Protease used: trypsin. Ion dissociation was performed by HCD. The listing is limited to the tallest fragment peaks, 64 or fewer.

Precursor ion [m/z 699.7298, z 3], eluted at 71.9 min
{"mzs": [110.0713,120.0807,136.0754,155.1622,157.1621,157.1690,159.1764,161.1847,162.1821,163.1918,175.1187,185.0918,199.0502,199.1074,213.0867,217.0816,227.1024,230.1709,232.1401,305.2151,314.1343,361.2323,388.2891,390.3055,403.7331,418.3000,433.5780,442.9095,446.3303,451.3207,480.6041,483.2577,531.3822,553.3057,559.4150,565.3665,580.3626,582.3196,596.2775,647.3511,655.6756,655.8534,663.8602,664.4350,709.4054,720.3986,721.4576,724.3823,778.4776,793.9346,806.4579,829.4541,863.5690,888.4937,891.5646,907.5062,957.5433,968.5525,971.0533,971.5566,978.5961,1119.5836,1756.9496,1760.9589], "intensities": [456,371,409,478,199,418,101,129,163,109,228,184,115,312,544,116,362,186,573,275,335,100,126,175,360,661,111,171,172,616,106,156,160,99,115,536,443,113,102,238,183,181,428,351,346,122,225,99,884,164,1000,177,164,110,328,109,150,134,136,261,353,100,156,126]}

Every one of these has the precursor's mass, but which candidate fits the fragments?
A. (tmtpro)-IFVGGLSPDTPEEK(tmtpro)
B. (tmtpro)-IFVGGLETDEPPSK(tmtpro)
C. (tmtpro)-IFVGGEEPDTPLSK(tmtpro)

(A)
In terms of matched b and y ions, the counts are 14 for A, 7 for B and 7 for C.

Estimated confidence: 99%
Explained peaks: imm F (120.08), internal-SP (185.09), internal-TP (199.11), internal-PD (213.09), internal-DT (217.08), internal-PE (227.10), tag ion (305.22), internal-PDT (314.13), a1+ (390.31), y4++ (403.73), b1+ (418.30), y1+ (451.32), b2+ (565.37), y2+ (580.36), b3+ (664.44), y3+ (709.41), b4+ (721.46), b5+ (778.48), y4+ (806.46), a6+ (863.57), b6+ (891.56), y5+ (907.51), b7+ (978.60), y7+ (1119.58)